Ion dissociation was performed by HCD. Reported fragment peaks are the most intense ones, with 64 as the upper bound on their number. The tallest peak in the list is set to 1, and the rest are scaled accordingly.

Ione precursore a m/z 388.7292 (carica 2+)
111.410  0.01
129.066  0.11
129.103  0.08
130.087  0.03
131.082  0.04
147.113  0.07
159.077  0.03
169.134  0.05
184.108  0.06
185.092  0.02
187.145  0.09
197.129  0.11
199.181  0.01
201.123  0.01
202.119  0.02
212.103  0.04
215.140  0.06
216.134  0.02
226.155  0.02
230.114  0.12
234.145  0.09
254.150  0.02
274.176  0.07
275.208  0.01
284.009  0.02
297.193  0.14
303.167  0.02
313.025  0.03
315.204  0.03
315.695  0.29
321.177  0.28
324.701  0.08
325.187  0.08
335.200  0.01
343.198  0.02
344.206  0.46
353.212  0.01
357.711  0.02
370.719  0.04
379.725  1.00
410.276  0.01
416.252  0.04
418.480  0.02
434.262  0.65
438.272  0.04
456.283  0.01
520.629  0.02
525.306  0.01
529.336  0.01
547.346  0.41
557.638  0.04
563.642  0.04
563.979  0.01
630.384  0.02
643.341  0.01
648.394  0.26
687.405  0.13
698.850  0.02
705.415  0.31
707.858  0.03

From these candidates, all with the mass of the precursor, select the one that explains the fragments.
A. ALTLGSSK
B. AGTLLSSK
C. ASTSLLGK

B, which is AGTLLSSK. Matched b and y ion counts: 6 for A, 14 for B and 4 for C.

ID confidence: very strong
Peaks accounted for:
147.113  y1
234.145  y2
321.177  y3
434.262  y4
547.346  y5
274.176  y5(2+)
648.394  y6
324.701  y6(2+)
705.415  y7
353.212  y7(2+)
129.066  b2
230.114  b3
343.198  b4
456.283  b5
129.103  y1-H2O
130.087  y1-NH3
216.134  y2-H2O
303.167  y3-H2O
416.252  y4-H2O
529.336  y5-H2O
630.384  y6-H2O
315.695  y6-H2O(2+)
687.405  y7-H2O
344.206  y7-H2O(2+)
212.103  b3-H2O
325.187  b4-H2O
438.272  b5-H2O
525.306  b6-H2O
202.119  a3
315.204  a4
379.725  prec-H2O(2+)
131.082  GT-CO internal
159.077  GT internal
187.145  TL-CO internal
197.129  TL-H2O internal
201.123  LS internal
215.140  TL internal